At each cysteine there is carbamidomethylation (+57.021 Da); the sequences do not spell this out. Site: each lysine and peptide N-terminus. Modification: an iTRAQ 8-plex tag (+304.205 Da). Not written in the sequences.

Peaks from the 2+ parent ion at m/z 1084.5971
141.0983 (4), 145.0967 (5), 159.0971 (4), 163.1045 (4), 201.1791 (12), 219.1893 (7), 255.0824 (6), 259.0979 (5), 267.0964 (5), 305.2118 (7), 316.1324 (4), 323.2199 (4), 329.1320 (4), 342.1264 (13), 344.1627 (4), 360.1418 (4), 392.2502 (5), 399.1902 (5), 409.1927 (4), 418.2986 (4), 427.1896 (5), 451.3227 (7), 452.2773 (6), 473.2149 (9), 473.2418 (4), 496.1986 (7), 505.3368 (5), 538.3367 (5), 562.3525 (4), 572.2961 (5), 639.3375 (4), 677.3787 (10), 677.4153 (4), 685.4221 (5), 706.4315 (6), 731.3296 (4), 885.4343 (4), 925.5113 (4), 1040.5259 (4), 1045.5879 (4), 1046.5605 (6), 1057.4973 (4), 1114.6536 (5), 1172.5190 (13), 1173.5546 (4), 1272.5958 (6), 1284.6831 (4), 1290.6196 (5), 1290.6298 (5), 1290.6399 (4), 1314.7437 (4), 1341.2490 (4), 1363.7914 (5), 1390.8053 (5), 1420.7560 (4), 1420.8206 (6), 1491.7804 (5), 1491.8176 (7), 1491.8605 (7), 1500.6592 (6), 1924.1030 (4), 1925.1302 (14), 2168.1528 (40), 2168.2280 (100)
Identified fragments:
y9 925.5113
y14 1420.7560
y15 +A 1491.7804
b1 +S 392.2502
b2 +I 505.3368
b3 +G 562.3525
b4 +D 677.3787
b9 1114.6536
b11 +EA 1314.7437
Possible identities:
* SIGDAGPVIEAGGIFAYAR - very likely, 90%
Mass error: +10.0 ppm
Cleavages seen: 8 of 18
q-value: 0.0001
Precursor neutral mass: 2167.180 Da
Order taken from the database: G6-I9, G12-R19

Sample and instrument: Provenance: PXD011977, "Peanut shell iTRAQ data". Species: Arachis hypogaea. The sample: run type: fraction series; material: shell; extract: high-pH reversed-phase peptide fraction; itraq channels: mixed treatment conditions. Proteins were subjected to digestion with trypsin. Instrument | TripleTOF 5600.